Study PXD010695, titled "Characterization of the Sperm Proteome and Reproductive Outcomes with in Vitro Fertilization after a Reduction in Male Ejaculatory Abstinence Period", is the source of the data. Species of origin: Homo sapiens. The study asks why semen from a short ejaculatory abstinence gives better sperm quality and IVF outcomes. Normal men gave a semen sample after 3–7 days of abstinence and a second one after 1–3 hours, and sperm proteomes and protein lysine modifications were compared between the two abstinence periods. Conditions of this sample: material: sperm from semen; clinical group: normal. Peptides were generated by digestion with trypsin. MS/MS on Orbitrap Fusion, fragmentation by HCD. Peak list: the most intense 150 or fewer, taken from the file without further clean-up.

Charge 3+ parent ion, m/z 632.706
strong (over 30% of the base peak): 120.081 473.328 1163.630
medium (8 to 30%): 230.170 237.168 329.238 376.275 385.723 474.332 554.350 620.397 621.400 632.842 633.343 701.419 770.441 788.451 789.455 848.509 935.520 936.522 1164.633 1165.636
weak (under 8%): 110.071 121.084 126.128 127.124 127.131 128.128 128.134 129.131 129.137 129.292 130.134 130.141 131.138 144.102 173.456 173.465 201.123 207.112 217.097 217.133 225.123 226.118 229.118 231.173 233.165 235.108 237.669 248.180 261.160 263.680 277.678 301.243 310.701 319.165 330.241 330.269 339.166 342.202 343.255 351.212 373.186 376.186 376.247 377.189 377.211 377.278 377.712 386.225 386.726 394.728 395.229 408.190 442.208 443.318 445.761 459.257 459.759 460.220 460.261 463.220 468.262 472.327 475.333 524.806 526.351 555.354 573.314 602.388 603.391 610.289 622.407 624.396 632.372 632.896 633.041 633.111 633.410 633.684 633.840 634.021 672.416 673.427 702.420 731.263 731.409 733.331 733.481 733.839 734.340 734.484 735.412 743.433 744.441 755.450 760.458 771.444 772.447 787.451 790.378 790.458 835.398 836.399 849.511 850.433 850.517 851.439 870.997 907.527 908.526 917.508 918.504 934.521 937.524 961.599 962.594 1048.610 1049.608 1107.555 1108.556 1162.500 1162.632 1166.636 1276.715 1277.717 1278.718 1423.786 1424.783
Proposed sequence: [+229.1629]-VPQFSFLDIFPK[+229.1629]
Certainty: 99%
Modified residues: a TMT 6/10/11-plex tag on the N-terminus and a TMT 6/10/11-plex tag on K12
Calculated mass: 1895.0963 Da
Matched intensity: 80%
Bonds covered: 10 of 11
Residues whose order the peaks leave open: P2-Q3
Assigned peaks: 376.28 is y1, 473.33 is y2, 237.17 is y2++, 620.40 is y3, 310.70 is y3++, 733.48 is y4, 848.51 is y5, 961.60 is y6, 329.24 is b1, 554.35 is b3, 701.42 is b4, 788.45 is b5, 935.52 is b6, 1048.61 is b7, 1163.63 is b8, 1276.72 is b9, 1423.79 is b10, 602.39 is y3-H2O, 770.44 is b5-H2O, 917.51 is b6-H2O, 301.24 is a1, 526.35 is a3, 673.43 is a4, 760.46 is a5, 907.53 is a6, 201.12 is internal-LD-CO, 207.11 is internal-FS-CO, 217.10 is internal-FS-H2O, 226.12 is internal-PQ, 229.12 is internal-LD, 233.17 is internal-FL-CO, 235.11 is internal-FS, 261.16 is internal-FL, 342.20 is internal-LDI, 373.19 is internal-PQF, 376.19 is internal-FLD, 460.22 is internal-PQFS, 463.22 is internal-SFLD, 120.08 is imm(F), 230.17 is whole tag, 126.13 is tag reporter, 127.12 is tag reporter, 127.13 is tag reporter, 128.13 is tag reporter, 128.13 is tag reporter, 129.13 is tag reporter, 129.14 is tag reporter, 130.13 is tag reporter, 130.14 is tag reporter, 131.14 is tag reporter, 121.08 is imm(F) isotope, 231.17 is whole tag isotope, 237.67 is y2++ isotope, 330.24 is b1 isotope, 377.19 is internal-FLD isotope, 377.28 is y1 isotope, 474.33 is y2 isotope, 475.33 is y2 2nd isotope, 555.35 is b3 isotope, 603.39 is y3-H2O isotope, 621.40 is y3 isotope, 622.41 is y3 2nd isotope, 702.42 is b4 isotope, 734.48 is y4 isotope, 771.44 is b5-H2O isotope, 772.45 is b5-H2O 2nd isotope, 789.46 is b5 isotope, 790.46 is b5 2nd isotope, 849.51 is y5 isotope, 850.52 is y5 2nd isotope, 908.53 is a6 isotope, 918.50 is b6-H2O isotope, 936.52 is b6 isotope, 937.52 is b6 2nd isotope, 962.59 is y6 isotope, 1049.61 is b7 isotope, 1164.63 is b8 isotope, 1165.64 is b8 2nd isotope, 1166.64 is b8 3rd isotope, 1277.72 is b9 isotope, 1278.72 is b9 2nd isotope, 1424.78 is b10 isotope